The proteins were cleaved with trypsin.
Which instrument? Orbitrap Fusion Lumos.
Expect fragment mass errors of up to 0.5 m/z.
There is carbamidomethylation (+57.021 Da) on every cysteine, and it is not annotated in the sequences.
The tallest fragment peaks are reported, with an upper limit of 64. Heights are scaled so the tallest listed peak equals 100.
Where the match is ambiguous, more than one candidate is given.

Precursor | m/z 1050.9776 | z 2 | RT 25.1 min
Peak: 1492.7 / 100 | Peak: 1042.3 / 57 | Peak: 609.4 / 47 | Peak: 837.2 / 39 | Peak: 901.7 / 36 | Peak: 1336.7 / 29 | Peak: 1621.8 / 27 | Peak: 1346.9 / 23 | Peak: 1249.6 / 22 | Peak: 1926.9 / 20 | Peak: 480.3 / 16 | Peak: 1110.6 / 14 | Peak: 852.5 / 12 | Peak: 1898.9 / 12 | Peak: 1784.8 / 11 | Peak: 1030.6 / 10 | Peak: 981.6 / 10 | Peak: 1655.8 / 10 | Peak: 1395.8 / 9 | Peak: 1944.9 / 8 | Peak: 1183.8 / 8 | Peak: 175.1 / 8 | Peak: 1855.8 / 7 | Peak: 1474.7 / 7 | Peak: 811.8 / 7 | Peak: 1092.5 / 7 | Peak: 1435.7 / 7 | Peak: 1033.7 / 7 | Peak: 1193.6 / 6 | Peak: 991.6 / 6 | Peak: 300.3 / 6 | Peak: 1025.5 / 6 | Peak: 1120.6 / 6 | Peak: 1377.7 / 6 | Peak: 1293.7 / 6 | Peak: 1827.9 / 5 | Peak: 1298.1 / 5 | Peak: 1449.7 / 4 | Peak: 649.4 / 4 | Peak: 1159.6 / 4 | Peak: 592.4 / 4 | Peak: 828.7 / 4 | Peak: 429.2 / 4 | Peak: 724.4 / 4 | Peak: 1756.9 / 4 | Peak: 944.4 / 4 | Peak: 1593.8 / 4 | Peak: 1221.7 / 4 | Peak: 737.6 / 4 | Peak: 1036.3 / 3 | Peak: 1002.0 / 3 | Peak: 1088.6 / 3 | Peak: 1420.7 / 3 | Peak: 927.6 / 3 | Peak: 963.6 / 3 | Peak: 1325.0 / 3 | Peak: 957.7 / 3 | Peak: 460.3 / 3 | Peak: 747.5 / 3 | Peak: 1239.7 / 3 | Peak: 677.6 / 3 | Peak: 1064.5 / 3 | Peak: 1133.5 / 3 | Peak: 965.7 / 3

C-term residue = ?
It is arginine (R).

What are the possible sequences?
VAEEYGVSREEQDEYAAR (confident)

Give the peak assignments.
175.1 = y1+, 429.2 = b4+, 480.3 = y4+, 609.4 = y5+, 649.4 = b6+, 677.6 = y11++, 724.4 = y6+, 837.2 = y14++, 852.5 = y7+, 901.7 = y15++, 981.6 = y8+, 991.6 = b9+, 1042.3 = precursor-H2O++, 1110.6 = y9+, 1120.6 = b10+, 1249.6 = b11+, 1336.7 = y11-NH3+, 1377.7 = b12+, 1435.7 = y12-NH3+, 1474.7 = b13-H2O+, 1492.7 = b13+, 1593.8 = a14+, 1621.8 = b14+, 1655.8 = y14-NH3+, 1756.9 = a15+, 1784.8 = b15+, 1827.9 = a16+, 1855.8 = b16+, 1898.9 = a17+, 1926.9 = b17+

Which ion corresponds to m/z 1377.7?
m/z 1377.7, ion b12+, the first 12 residues (VAEEYGVSREEQ), charge 1+.

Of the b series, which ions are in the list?
b4, b6, b9, b10, b11, b12, b13, b14, b15, b16 and b17.

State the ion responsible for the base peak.
What appears at m/z 1492.7 is b13+, namely the first 13 residues (VAEEYGVSREEQD), charge 1+.

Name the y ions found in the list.
y1, y4, y5, y6, y7, y8, y9, y11, y14 and y15.